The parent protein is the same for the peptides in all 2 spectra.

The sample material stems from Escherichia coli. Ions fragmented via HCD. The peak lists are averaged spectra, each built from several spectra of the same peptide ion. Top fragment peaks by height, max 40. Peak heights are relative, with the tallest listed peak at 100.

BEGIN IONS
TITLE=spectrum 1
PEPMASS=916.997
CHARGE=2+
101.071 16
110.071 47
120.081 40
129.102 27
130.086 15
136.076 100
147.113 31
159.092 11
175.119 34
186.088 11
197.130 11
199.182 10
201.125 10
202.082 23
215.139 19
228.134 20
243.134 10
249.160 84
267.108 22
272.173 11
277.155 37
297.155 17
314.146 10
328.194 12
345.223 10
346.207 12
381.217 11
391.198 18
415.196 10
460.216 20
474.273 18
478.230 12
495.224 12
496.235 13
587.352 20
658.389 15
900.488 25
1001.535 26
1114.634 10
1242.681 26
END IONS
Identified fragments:
y1 +K	147.11
y3 +QA	346.21
y5 +LQ	587.35
y6 +A	658.39
y9 +GGQ	900.49
y10 +T	1001.54
y13 +GAL	1242.68
b2 +YI	277.16
b3 +N	391.20
b4 +S	478.23
y1-H2O	129.10
y1-NH3	130.09
y2-NH3	201.13
y3-H2O	328.19
b4-H2O	460.22
a2	249.16
internal GQ	186.09
internal LT-H2O	197.13
internal NS	202.08
internal LT	215.14
internal IN	228.13
internal GGQA	314.15
imm. Q	101.07
imm. Y	136.08
Proposed sequence: YINSLGALTGGQALQQAK
P(correct): 99%
Lower-ranked matches: none in contention

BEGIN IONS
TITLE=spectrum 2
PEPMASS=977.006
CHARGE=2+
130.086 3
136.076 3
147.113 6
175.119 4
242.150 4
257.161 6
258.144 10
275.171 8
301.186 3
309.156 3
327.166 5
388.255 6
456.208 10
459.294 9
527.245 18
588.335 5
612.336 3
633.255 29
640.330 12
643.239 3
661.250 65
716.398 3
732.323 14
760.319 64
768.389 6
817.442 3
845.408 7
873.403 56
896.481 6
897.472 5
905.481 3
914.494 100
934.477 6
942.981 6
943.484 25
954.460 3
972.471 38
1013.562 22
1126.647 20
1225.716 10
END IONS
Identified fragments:
y1 +K	147.11
y2 +Q	275.17
y3 +I	388.26
y4 +A	459.29
y5 +E	588.34
y6 +Q	716.40
y7 +T	817.44
y8 +P	914.49
y9 +V	1013.56
y10 +L	1126.65
y11 +V	1225.72
y1-NH3	130.09
y2-H2O	257.16
y2-NH3	258.14
y8-H2O	896.48
y8-NH3	897.47
internal PTQ-H2O	309.16
internal PTQ	327.17
internal PTQE	456.21
internal PTQEA	527.25
internal PTQEAI	640.33
Proposed sequence: C(cam)GHMGGKVLVPTQEAIQK
P(correct): 99%
Lower-ranked matches: none in contention

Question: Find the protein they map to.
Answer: Isocitrate lyase (aceA, P0A9G6).

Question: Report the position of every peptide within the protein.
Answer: YINSLGALTGGQALQQAK (65-82), CGHMGGKVLVPTQEAIQK (195-212).

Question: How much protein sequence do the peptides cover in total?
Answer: That is 36 of 434 residues, so 8%.